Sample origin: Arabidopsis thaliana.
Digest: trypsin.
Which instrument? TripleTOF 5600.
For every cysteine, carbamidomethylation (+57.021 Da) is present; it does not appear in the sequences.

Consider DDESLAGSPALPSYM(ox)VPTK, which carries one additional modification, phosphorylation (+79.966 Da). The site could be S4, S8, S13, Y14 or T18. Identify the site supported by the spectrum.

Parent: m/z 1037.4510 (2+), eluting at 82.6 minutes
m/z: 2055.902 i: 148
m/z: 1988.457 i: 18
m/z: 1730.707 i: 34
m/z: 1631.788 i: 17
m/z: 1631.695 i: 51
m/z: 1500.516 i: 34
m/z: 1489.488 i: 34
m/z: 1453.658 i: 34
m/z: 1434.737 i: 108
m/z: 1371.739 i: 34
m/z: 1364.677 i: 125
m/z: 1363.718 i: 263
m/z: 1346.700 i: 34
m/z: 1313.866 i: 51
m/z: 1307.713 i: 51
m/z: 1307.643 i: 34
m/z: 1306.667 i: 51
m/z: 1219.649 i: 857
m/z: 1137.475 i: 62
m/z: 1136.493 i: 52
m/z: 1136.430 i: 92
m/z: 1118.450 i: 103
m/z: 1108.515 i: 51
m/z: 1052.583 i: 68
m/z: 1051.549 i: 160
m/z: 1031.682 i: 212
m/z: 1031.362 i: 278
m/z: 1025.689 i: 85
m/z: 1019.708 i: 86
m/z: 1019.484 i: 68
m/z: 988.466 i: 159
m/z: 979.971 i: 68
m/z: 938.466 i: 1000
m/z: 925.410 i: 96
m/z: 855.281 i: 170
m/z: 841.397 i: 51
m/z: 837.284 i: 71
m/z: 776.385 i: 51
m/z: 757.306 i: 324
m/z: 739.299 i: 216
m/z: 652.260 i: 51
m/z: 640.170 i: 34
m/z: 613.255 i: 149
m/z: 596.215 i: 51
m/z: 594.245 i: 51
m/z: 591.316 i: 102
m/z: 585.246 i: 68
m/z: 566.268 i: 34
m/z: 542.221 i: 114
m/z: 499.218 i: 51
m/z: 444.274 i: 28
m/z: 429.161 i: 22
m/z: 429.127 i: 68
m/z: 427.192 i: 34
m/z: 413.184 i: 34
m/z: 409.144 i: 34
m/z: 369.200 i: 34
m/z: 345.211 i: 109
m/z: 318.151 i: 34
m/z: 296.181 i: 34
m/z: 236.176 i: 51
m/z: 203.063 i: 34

The modification resides on S4; written in full, DDES(ph)LAGSPALPSYM(ox)VPTK. Putting the modification on S4 matches y12 at 1306.667, y13 at 1363.718 and y14 at 1434.737; putting it on S8 does not. Ion(s) y8 at 938.466, y11 at 1219.649 and y13 at 1363.718: match for S4, no match for S13. Ion evidence (y8 at 938.466, y11 at 1219.649 and y13 at 1363.718) fits S4, not Y14.

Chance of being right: 90%
Explained peaks:
ion	m/z
y3	345.211
y4	444.274
y5	591.316
y7	841.397
y8	938.466
y9	1051.549
y11	1219.649
y12	1306.667
y13	1363.718
y14	1434.737
b8	855.281
b11	1136.430
b4-H3PO4	429.127
b6-H3PO4	613.255
b8-H3PO4	757.306
b11-H2O	1118.450
b16-H3PO4	1631.695
a2	203.063
parent-H3PO4^2	988.466